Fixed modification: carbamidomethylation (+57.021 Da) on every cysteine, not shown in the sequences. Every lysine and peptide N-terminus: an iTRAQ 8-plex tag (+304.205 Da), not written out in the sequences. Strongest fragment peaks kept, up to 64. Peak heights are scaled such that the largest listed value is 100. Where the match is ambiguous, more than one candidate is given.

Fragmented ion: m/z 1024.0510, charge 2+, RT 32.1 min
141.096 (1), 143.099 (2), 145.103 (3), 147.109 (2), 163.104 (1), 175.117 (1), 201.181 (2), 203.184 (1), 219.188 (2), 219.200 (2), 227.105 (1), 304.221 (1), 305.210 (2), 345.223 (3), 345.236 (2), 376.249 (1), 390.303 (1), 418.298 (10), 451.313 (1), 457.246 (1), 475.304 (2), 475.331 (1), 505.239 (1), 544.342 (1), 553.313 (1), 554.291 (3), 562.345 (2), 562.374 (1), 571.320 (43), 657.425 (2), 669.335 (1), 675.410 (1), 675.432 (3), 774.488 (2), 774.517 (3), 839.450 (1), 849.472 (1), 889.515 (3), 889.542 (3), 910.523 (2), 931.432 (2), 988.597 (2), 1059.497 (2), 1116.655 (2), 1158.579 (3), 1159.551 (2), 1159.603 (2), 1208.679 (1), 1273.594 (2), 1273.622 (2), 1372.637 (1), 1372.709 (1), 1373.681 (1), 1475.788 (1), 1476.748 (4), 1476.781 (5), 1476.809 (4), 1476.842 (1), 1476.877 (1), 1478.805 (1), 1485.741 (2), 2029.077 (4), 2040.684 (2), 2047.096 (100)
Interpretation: IGSLVDVQSSADPEGLR
How sure: 99%
Runners-up: n/a
Modifications: only the fixed ones
Chemical formula: C80[13C]7H147N24[15N]O31
Calculated monoisotopic mass: 2046.0900 Da
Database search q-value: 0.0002
Residues the ladder does not order: G2-S3, S9-D12, P13-E14, G15-L16
Fragment annotation: 175.117 (y1) | 305.210 (whole tag) | 345.223 (y3) | 390.303 (a1) | 418.298 (b1) | 457.246 (y4-NH3) | 544.342 (b3-H2O) | 553.313 (y5-H2O) | 554.291 (y5-NH3) | 562.345 (b3) | 571.320 (y5) | 657.425 (b4-H2O) | 675.432 (b4) | 774.517 (b5) | 889.542 (b6) | 931.432 (y9) | 988.597 (b7) | 1059.497 (y10) | 1116.655 (b8) | 1158.579 (y11) | 1273.594 (y12) | 1476.781 (b12) | 1485.741 (y14) | 2047.096 (p)

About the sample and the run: The sample under study is from Arachis hypogaea. The enzyme used for digestion was trypsin. Acquisition was done on TripleTOF 5600.